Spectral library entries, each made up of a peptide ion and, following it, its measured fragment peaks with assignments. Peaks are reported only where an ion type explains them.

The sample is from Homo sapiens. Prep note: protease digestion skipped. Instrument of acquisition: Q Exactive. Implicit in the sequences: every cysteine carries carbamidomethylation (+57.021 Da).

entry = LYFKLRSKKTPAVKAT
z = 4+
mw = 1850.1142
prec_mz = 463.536
• 102.055; 47 (y1-H2O)
• 120.066; 147 (y1)
• 120.081; 106 (immonium F)
• 136.076; 562 (immonium Y)
• 141.102; 33 (internal PA-CO)
• 169.097; 72 (internal PA)
• 171.112; 21 (internal AV)
• 173.092; 63 (y2-H2O)
• 191.102; 74 (y2)
• 199.108; 29 (internal TP)
• 200.140; 25 (internal KA)
• 201.124; 24 (y4-NH3 2+)
• 228.171; 51 (internal VK)
• 249.159; 487 (a2)
• 268.165; 70 (internal PAV)
• 270.144; 24 (internal TPA)
• 276.171; 29 (internal FK)
• 277.154; 99 (b2)
• 284.675; 20 (y6-H2O 2+)
• 319.197; 93 (y3)
• 344.204; 45 (y7 2+)
• 370.243; 24 (internal AVKA)
• 396.260; 46 (internal PAVK)
• 418.264; 49 (y4)
• 467.299; 72 (internal PAVKA)
• 489.303; 64 (y5)
• 568.344; 60 (y6-H2O)
• 586.357; 695 (y6)
• 669.384; 52 (y7-H2O)
• 687.403; 56 (y7)
• 714.463; 73 (y13 2+)
• 1164.721; 180 (b9)
• 1265.770; 94 (b10)
• 1556.963; 249 (y14-H2O)
• 1574.969; 999 (y14)
• 1720.024; 142 (y15-H2O)
• 1738.036; 800 (y15)
How sure: secure, 99%

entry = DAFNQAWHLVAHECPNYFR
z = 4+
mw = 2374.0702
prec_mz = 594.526
• 101.071; 73 (immonium Q)
• 110.072; 292 (immonium H)
• 120.081; 999 (immonium F)
• 133.043; 35 (immonium C(cam))
• 136.076; 263 (immonium Y)
• 159.076; 585 (a2)
• 175.119; 41 (y1)
• 187.071; 233 (b2)
• 209.103; 38 (internal AH)
• 243.109; 89 (internal NQ)
• 251.150; 38 (internal HL)
• 262.118; 72 (internal FN)
• 314.145; 54 (internal NQA)
• 324.145; 33 (internal WH)
• 395.181; 32 (internal AWH)
• 461.215; 32 (internal AFNQ)
• 485.245; 33 (y3)
• 696.343; 346 (y5)
• 856.374; 189 (y6)
• 985.413; 172 (y7)
• 1122.481; 185 (y8)
• 1193.507; 119 (y9)
• 1292.586; 195 (y10)
• 1405.657; 231 (y11)
• 1542.713; 330 (y12)
• 1728.802; 351 (y13)
• 1799.839; 351 (y14)
• 1909.877; 341 (y15-H2O)
• 1927.898; 208 (y15)
• 2024.932; 126 (y16-NH3)
• 2041.943; 524 (y16)
• 2171.988; 196 (y17-NH3)
• 2189.003; 659 (y17)
How sure: secure, 99%

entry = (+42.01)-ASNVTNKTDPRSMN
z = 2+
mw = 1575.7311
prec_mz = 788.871
• 114.055; 21 (b1)
• 133.061; 20 (y1)
• 201.087; 15 (b2)
• 297.121; 46 (b3-H2O)
• 315.130; 97 (b3)
• 315.164; 11 (internal NVT)
• 344.193; 19 (internal TNK)
• 386.205; 18 (a4)
• 414.198; 78 (b4)
• 459.218; 26 (internal NKTD)
• 472.235; 17 (internal PRSM)
• 497.234; 24 (b5-H2O)
• 498.222; 15 (b5-NH3)
• 515.247; 56 (b5)
• 582.279; 13 (y10 2+)
• 587.260; 201 (y5-NH3)
• 604.287; 917 (y5)
• 779.863; 26 (precursor-H2O 2+)
• 820.363; 46 (y7)
• 948.448; 23 (y8)
• 955.441; 31 (b9-H2O)
• 956.433; 50 (b9-NH3)
• 973.457; 489 (b9)
• 1045.477; 22 (y9-NH3)
• 1062.488; 44 (y9)
• 1146.517; 20 (y10-NH3)
• 1163.548; 84 (y10)
• 1576.740; 999 (precursor)
How sure: secure, 99%

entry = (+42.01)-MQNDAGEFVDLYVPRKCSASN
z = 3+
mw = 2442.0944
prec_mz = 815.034
• 102.055; 44 (immonium E)
• 104.053; 152 (immonium M)
• 120.081; 224 (immonium F)
• 133.061; 44 (y1)
• 136.075; 135 (immonium Y)
• 146.063; 326 (a1)
• 159.076; 23 (internal SA)
• 174.058; 378 (b1)
• 187.071; 67 (internal DA)
• 220.092; 35 (y2)
• 230.077; 39 (internal ND)
• 243.108; 107 (internal QN)
• 258.108; 46 (internal AGE)
• 277.118; 25 (internal EF)
• 301.113; 29 (internal NDA)
• 302.116; 230 (b2)
• 334.139; 90 (internal GEF)
• 358.134; 205 (internal QND)
• 362.170; 64 (internal FVD)
• 373.134; 30 (internal DAGE)
• 416.157; 31 (b3)
• 429.171; 30 (internal QNDA)
• 514.158; 41 (b4-NH3)
• 531.185; 128 (b4)
• 602.219; 33 (b5)
• 700.359; 34 (internal PRKCSA)
• 902.414; 158 (y8-NH3)
• 912.443; 27 (y16-H2O 2+)
• 919.440; 554 (y8)
• 921.443; 53 (y16 2+)
• 1001.480; 74 (y9-NH3)
• 1018.508; 267 (y9)
• 1164.545; 58 (y10-NH3)
• 1181.571; 315 (y10)
• 1277.631; 88 (y11-NH3)
• 1294.654; 311 (y11)
• 1392.651; 102 (y12-NH3)
• 1409.680; 445 (y12)
• 1508.748; 293 (y13)
• 1638.790; 96 (y14-NH3)
• 1655.815; 647 (y14)
• 1767.834; 59 (y15-NH3)
• 1784.858; 232 (y15)
• 1824.857; 216 (y16-NH3)
• 1841.878; 999 (y16)
• 1894.893; 29 (y17-H2O)
• 1895.896; 120 (y17-NH3)
• 1912.918; 612 (y17)
• 2010.927; 120 (y18-NH3)
• 2027.946; 409 (y18)
• 2124.960; 252 (y19-NH3)
• 2141.988; 520 (y19)
• 2252.031; 671 (y20-H2O)
• 2270.047; 39 (y20)
How sure: probable, 90%